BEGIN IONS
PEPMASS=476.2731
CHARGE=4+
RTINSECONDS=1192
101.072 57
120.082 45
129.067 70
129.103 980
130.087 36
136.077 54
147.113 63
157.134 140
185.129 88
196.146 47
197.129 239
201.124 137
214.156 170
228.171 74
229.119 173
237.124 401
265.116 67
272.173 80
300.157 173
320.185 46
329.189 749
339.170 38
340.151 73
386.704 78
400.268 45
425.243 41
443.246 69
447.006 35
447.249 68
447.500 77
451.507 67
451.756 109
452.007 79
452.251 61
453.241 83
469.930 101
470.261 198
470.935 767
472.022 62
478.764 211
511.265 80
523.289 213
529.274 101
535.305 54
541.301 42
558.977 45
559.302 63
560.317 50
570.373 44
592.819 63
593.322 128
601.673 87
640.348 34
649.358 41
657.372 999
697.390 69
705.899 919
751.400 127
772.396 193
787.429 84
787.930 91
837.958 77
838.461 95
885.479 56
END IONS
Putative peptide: VKTYPPERDVFGLKPR
ID confidence: 99%
Modified residues: none | Formula: C88H140N24O23 | Calculated mass: 1901.0523 Da | From protein: Dihydroprymidine dehydrogenase domain II, 4Fe-4S cluster (DEACI_4127, A0A8S0WRH5) | Protein's organism: Acididesulfobacillus acetoxydans | Order not fixed by the main ion series: P6-V10, G12-L13, P15-R16
Assignments: [(120.082, "F immonium"), (136.077, "Y immonium"), (228.171, "b2"), (272.173, "y2"), (400.268, "y3"), (451.507, "y15^4"), (451.756, "y15^4 M+1"), (452.007, "y15^4 M+2"), (470.935, "y12^3"), (472.022, "precursor-NH3^4"), (558.977, "y14^3"), (570.373, "y5"), (593.322, "b10^2"), (601.673, "y15^3"), (657.372, "y11^2"), (697.390, "y12-NH3^2"), (705.899, "y12^2"), (787.429, "y13^2"), (787.930, "y13^2 M+1"), (837.958, "y14^2"), (838.461, "y14^2 M+1")]
Apparently also in the isolation window: QIDLAIDPGRAEK (3+, m/z 475.93): y1 147.113, b4 470.261, b5 541.301, y5 560.317, y7 772.396, y8 885.479

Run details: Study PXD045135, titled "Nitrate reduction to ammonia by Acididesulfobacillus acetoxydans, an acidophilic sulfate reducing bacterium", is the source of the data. The sample was taken from Acididesulfobacillus acetoxydans. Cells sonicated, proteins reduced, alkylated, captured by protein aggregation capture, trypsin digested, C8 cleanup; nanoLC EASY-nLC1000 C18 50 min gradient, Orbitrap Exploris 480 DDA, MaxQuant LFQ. Experimental condition: strain: DSM 29876; material: cells; medium: anoxic basal medium with glycerol and yeast extract; time: mid-exponential phase; treatment: sulfate as electron acceptor (20 mM sulfate). The proteins had been digested by trypsin. Acquisition details: instrument Orbitrap Exploris 480, fragmentation HCD.